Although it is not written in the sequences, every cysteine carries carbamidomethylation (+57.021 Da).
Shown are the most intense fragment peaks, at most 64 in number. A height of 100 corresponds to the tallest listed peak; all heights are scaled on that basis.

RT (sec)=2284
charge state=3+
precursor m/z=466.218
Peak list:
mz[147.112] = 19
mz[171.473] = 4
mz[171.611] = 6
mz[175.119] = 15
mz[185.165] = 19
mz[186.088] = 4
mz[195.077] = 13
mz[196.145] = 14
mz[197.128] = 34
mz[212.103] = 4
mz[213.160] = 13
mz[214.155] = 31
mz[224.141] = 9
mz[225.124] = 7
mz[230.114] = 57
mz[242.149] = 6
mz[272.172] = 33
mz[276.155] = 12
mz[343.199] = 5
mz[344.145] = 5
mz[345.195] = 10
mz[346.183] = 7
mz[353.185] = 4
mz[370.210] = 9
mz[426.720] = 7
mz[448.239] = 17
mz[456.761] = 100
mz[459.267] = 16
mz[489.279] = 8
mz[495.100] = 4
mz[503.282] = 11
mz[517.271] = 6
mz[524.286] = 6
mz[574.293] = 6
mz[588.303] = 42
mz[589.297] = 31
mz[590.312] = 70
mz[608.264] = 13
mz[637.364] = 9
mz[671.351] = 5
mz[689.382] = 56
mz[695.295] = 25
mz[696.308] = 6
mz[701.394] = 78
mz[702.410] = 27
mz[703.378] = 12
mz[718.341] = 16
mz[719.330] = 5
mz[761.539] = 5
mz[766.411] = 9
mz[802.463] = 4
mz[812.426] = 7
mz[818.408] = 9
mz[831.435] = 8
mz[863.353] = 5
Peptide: KGSPFGQSCCLR, 0.90
Formula: C57H93N19O18S2
Monoisotopic mass: 1395.6387 Da
Share of listed intensity explained: 11%
Backbone bonds with an ion: 7 of 11
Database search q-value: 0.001
Protein match: Bifunctional glutamate/proline--tRNA ligase (EPRS1, Q7SIA2)
Residues: 328-339
Precursor neutral mass: 1395.632 Da
Assigned peaks: 175.119 (y1), 448.239 (y3), 608.264 (y4), 695.295 (y5), 370.210 (b4), 517.271 (b5), 574.293 (b6), 863.353 (y7-NH3), 353.185 (b4-NH3), 489.279 (a5)

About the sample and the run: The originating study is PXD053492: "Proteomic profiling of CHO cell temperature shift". Sample organism: Cricetulus griseus. Sample details: strain: CHO-K1 (monoclonal antibody producing); material: cells; medium: SFM-II; treatment: 37 °C (no shift). The digestion used trypsin. The instrument was Orbitrap Eclipse, and the fragmentation method was HCD.